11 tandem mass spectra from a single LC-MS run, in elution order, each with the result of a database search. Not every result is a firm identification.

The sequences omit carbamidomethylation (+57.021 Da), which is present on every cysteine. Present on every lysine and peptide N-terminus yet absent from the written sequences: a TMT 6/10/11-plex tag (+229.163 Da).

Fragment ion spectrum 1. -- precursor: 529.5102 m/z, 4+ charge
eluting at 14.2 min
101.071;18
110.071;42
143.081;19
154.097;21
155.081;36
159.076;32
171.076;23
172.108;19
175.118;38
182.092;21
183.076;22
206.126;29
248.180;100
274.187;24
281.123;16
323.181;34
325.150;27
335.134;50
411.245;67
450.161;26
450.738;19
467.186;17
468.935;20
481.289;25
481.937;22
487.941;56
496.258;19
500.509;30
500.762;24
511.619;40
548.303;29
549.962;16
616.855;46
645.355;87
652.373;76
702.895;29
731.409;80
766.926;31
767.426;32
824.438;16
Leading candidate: QASTDAGTAGTVT(+79.97)PHHVR
How sure: 0.30
Runners-up: QAS(+79.97)TDAGTAGTVTPHHVR 0.25; QAST(+79.97)DAGTAGTVTPHHVR 0.20; QASTDAGT(+79.97)AGTVTPHHVR 0.05
Positional isomers that this scan does not fully resolve.
Peak assignments (first sequence): 101.071 -> immonium Q | 110.071 -> immonium H | 175.118 -> y1 | 206.126 -> y3 2+ | 274.187 -> y2 | 323.181 -> y5 2+ | 411.245 -> y3 | 548.303 -> y4 | 645.355 -> y5

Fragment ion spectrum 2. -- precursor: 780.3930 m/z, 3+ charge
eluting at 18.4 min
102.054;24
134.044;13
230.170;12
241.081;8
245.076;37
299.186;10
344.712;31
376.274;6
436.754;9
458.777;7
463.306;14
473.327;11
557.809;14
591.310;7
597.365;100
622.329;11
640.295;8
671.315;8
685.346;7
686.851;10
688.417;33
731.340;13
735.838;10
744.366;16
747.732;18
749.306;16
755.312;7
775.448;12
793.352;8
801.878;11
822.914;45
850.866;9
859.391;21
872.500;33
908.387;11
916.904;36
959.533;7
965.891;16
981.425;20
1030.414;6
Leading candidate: RQT(+79.97)PPSSTDTSPSPQSK
How sure: 0.90
Peak assignments: 230.170 -> whole tag | 299.186 -> b3-H3PO4 2+ | 344.712 -> y4 2+ | 376.274 -> y1 | 436.754 -> y6 2+ | 463.306 -> y2 | 591.310 -> b9-H3PO4 2+ | 597.365 -> b3-H3PO4 | 640.295 -> b9 2+ | 685.346 -> b11-H3PO4 2+ | 688.417 -> y4 | 747.732 -> p-H3PO4 3+ | 775.448 -> y5 | 822.914 -> y14 2+ | 872.500 -> y6 | 959.533 -> y7

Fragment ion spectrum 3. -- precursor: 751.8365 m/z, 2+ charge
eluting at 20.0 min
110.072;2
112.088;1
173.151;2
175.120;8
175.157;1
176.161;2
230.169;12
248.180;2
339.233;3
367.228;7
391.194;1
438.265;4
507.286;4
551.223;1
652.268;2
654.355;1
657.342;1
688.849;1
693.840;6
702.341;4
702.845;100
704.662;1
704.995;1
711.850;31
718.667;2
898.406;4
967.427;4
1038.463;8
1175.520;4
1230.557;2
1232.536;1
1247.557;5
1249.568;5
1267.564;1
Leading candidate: HAS(+79.97)FVTCSER
How sure: 0.99
Peak assignments: 110.072 -> immonium H | 112.088 -> immonium R-NH3 | 175.120 -> y1 | 230.169 -> whole tag | 339.233 -> a1 | 367.228 -> b1 | 391.194 -> y3 | 438.265 -> b2 | 507.286 -> b3-H3PO4 | 551.223 -> y4 | 652.268 -> y5 | 654.355 -> b4-H3PO4 | 702.845 -> p-H3PO4 2+ | 898.406 -> y7 | 967.427 -> y8-H3PO4 | 1038.463 -> y9-H3PO4

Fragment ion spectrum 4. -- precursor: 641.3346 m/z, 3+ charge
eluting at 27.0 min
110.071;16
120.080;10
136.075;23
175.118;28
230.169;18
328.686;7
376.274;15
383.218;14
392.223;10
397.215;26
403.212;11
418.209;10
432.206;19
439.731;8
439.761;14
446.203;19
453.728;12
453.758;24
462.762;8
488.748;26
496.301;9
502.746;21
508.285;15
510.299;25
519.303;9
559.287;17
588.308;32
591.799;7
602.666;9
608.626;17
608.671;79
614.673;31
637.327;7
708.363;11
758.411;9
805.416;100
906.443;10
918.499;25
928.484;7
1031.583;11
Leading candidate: RNSS(+79.97)HLLPAEAVYR
How sure: 0.60
Runners-up: RNS(+79.97)SHLLPAEAVYR 0.40
Positional isomers that this scan does not fully resolve.
Peak assignments (first sequence): 110.071 -> immonium H | 136.075 -> immonium Y | 175.118 -> y1 | 230.169 -> whole tag | 328.686 -> b4-H3PO4 2+ | 397.215 -> b5-H3PO4 2+ | 403.212 -> y7 2+ | 446.203 -> b5 2+ | 453.758 -> b6-H3PO4 2+ | 502.746 -> b6 2+ | 508.285 -> y4 | 510.299 -> b7-H3PO4 2+ | 559.287 -> b7 2+ | 608.671 -> p-H3PO4 3+ | 637.327 -> y5 | 708.363 -> y6 | 805.416 -> y7 | 918.499 -> y8 | 1031.583 -> y9

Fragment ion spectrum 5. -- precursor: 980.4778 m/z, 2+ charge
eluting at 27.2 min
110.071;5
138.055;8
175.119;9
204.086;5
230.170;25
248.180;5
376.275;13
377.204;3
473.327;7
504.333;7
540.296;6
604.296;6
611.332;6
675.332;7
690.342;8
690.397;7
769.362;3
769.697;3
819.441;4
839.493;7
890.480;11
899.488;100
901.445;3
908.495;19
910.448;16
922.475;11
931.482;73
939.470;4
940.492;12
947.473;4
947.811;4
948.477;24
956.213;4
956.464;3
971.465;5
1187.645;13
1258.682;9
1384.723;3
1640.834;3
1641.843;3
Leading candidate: M(+15.99)TGS(+79.97)APSLAEGEQK
How sure: 0.85
Runners-up: M(+15.99)T(+79.97)GSAPSLAEGEQK 0.10
Positional isomers that this scan does not fully resolve.
Peak assignments (first sequence): 230.170 -> whole tag | 376.275 -> y1 | 377.204 -> b1 | 504.333 -> y2 | 604.296 -> b4-H3PO4 | 675.332 -> b5-H3PO4 | 690.397 -> y4 | 819.441 -> y5 | 890.480 -> y6 | 931.482 -> p-H3PO4 2+ | 948.477 -> p-CH4SO 2+ | 971.465 -> p-H2O 2+ | 1187.645 -> y9 | 1258.682 -> y10 | 1384.723 -> y12-H3PO4

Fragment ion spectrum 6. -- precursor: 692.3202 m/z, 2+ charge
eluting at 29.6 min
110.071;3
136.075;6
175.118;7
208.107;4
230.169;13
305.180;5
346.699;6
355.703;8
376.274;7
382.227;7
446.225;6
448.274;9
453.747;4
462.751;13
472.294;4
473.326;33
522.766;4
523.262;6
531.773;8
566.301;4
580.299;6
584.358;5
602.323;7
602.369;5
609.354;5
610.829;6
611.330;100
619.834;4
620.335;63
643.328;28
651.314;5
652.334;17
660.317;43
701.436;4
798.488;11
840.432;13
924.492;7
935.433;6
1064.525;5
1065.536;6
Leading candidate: M(+15.99)S(+79.97)GFIYQGR
How sure: 0.90
Peak assignments: 136.075 -> immonium Y | 175.118 -> y1 | 230.169 -> whole tag | 446.225 -> b2-H3PO4 | 523.262 -> y4 | 643.328 -> p-H3PO4 2+ | 660.317 -> p-CH4SO 2+ | 840.432 -> y7

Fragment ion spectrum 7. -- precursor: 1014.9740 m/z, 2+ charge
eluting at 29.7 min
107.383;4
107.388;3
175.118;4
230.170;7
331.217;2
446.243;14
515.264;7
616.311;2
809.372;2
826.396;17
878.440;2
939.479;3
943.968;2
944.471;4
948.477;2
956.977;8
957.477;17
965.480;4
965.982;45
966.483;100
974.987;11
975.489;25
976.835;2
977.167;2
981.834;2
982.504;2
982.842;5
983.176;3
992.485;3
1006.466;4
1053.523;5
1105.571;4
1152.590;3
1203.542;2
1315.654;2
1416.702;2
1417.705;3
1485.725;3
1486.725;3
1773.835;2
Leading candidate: TDS(+79.97)TYVNIPGHQMTR
How sure: 0.98
Peak assignments: 175.118 -> y1 | 230.170 -> whole tag | 331.217 -> b1 | 446.243 -> b2 | 515.264 -> b3-H3PO4 | 616.311 -> b4-H3PO4 | 809.372 -> y7-NH3 | 826.396 -> y7 | 878.440 -> b6-H3PO4 | 939.479 -> y8 | 965.982 -> p-H3PO4 2+ | 966.483 -> p-H3PO4 2+ 13C | 992.485 -> b7-H3PO4 | 1006.466 -> p-NH3 2+ | 1053.523 -> y9 | 1105.571 -> b8-H3PO4 | 1152.590 -> y10 | 1203.542 -> b8 | 1315.654 -> y11 | 1416.702 -> y12 | 1417.705 -> y12 13C | 1485.725 -> y13-H3PO4 | 1486.725 -> y13-H3PO4 13C

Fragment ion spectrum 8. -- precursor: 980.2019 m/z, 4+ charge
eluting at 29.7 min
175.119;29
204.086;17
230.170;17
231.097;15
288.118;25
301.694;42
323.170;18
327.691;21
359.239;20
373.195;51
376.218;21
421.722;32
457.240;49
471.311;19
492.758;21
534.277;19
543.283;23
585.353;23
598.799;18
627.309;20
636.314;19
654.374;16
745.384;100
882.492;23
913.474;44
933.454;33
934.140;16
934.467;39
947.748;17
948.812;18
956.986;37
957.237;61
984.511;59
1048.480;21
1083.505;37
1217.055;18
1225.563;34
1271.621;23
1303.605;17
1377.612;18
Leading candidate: LQNCPAATEGVGSAS(+79.97)PGQHQQINNTDSCQAQALR
How sure: 0.70
Runners-up: LQNCPAATEGVGS(+79.97)ASPGQHQQINNTDSCQAQALR 0.20
Positional isomers that this scan does not fully resolve.
Peak assignments (first sequence): 175.119 -> y1 | 230.170 -> whole tag | 231.097 -> internal-TE | 288.118 -> internal-TEG | 359.239 -> y3 | 471.311 -> b2 | 585.353 -> b3 | 745.384 -> b4 | 913.474 -> b6 | 933.454 -> y8 | 984.511 -> b7 | 1048.480 -> y9 | 1083.505 -> y19 2+ | 1225.563 -> y23-H3PO4 2+ | 1271.621 -> b10 | 1303.605 -> y25-H3PO4 2+ | 1377.612 -> y12

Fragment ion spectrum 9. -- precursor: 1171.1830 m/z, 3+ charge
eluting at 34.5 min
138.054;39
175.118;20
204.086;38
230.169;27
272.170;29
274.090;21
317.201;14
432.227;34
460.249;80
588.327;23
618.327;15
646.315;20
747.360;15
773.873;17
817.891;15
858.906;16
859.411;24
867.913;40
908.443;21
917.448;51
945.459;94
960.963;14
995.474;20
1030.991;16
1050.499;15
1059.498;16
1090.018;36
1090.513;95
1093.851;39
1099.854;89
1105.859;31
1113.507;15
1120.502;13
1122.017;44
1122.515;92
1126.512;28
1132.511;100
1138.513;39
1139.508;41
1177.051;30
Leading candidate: SDRPPWYSSGPSSTVSS(+79.97)AGPSS(+79.97)PTTADTSPR
How sure: 0.75
Runners-up: SDRPPWYSSGPSSTVSS(+79.97)AGPS(+79.97)SPTTADTSPR 0.10
Positional isomers that this scan does not fully resolve.
Peak assignments (first sequence): 175.118 -> y1 | 230.169 -> whole tag | 272.170 -> y2 | 317.201 -> b1 | 432.227 -> b2 | 460.249 -> y4 | 588.327 -> b3 | 646.315 -> y6 | 747.360 -> y7 | 773.873 -> b12 2+ | 858.906 -> b14-H2O 2+ | 859.411 -> b14-H2O 2+ 13C | 867.913 -> b14 2+ | 908.443 -> b15-H2O 2+ | 917.448 -> b15 2+ | 945.459 -> y9 | 960.963 -> b16 2+ | 995.474 -> b17-H3PO4 2+ | 1030.991 -> b18-H3PO4 2+ | 1059.498 -> b19-H3PO4 2+ | 1138.513 -> p-H3PO4 3+

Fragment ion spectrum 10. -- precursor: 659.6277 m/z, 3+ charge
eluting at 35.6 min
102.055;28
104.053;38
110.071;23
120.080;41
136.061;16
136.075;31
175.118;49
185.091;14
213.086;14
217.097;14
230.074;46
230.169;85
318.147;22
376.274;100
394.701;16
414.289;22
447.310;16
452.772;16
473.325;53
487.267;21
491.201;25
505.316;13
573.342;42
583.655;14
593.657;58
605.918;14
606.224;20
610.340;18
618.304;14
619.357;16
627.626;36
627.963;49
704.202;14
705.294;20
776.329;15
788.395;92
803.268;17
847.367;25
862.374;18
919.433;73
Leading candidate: ATQEEMLAAVDSCS(+79.97)R
How sure: 0.60
Runners-up: ATQEEMLAAVDS(+79.97)CSR 0.40
Positional isomers that this scan does not fully resolve.
Peak assignments (first sequence): 102.055 -> immonium E | 104.053 -> immonium M | 175.118 -> y1 | 230.169 -> whole tag | 491.201 -> y4-H3PO4 | 606.224 -> y5-H3PO4 | 704.202 -> y5 | 705.294 -> y6-H3PO4 | 776.329 -> y7-H3PO4 | 788.395 -> b5 | 803.268 -> y6 | 847.367 -> y8-H3PO4 | 919.433 -> b6

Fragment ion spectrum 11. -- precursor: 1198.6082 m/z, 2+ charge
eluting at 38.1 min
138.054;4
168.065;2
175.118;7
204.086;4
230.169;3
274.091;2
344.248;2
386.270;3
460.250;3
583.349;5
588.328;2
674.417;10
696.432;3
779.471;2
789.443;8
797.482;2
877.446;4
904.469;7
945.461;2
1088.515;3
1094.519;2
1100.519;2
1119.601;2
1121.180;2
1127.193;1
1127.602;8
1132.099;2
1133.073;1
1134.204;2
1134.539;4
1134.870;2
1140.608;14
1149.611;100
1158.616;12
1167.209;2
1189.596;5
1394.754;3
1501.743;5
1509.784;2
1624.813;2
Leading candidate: RQS(+79.97)LTPQSGIDDDVTSIVR
How sure: 0.95
Peak assignments: 175.118 -> y1 | 230.169 -> whole tag | 386.270 -> b1 | 583.349 -> b3-H3PO4 | 674.417 -> y6 | 696.432 -> b4-H3PO4 | 789.443 -> y7 | 797.482 -> b5-H3PO4 | 877.446 -> b5-H2O | 904.469 -> y8 | 1149.611 -> p-H3PO4 2+ | 1189.596 -> y11 | 1394.754 -> b11-H3PO4 | 1501.743 -> y14 | 1509.784 -> b12-H3PO4 | 1624.813 -> b13-H3PO4

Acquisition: Biological source: Danio rerio. Experimental condition: material: liver; extract: IMAC phosphopeptide enrichment; tmt mix: wild type and elovl6 knockout livers. The peptides result from digestion with trypsin. Mass spectrometer: Q Exactive Plus. Fragmentation method: HCD.